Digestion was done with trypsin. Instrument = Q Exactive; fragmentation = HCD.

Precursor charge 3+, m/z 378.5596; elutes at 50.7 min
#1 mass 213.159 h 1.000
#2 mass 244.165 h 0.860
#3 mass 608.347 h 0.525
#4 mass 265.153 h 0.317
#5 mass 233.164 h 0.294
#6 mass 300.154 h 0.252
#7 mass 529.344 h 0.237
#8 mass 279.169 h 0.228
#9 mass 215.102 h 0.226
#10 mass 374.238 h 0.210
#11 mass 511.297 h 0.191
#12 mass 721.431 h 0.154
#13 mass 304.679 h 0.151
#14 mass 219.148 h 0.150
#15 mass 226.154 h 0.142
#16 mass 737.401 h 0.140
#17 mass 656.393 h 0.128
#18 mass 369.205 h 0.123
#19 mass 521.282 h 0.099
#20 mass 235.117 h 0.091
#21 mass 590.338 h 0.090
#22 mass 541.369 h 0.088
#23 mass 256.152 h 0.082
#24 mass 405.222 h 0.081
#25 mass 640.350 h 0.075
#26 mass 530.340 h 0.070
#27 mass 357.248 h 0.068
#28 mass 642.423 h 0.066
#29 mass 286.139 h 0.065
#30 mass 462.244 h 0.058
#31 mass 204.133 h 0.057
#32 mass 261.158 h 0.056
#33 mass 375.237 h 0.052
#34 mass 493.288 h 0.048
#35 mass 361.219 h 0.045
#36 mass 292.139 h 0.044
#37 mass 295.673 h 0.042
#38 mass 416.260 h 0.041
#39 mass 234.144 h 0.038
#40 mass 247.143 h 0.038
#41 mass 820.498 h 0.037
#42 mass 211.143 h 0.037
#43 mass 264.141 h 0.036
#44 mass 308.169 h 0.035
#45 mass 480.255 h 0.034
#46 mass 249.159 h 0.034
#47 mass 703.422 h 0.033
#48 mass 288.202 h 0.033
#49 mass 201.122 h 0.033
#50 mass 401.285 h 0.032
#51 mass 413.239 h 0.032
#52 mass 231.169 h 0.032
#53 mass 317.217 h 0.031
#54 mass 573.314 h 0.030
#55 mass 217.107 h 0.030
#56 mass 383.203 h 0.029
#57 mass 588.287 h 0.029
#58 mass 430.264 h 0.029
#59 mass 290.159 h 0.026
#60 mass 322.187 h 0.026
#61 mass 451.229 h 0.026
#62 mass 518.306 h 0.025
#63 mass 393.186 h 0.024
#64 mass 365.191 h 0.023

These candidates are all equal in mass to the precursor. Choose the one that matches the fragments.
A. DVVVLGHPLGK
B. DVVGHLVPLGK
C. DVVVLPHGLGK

Chosen: C (DVVVLPHGLGK).

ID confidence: high
Fragment ions: 608.35 [y6], 215.10 [b2], 374.24 [y4], 511.30 [y5], 721.43 [y7], 304.68 [y6++], 256.15 [y5++], 405.22 [int(LPHG)], 462.24 [int(PHGLG)], 204.13 [y2], 361.22 [y7++], 292.14 [int(PHG)], 820.50 [y8], 308.17 [int(HGL)], 413.24 [b4], 317.22 [y3], 365.19 [int(HGLG)]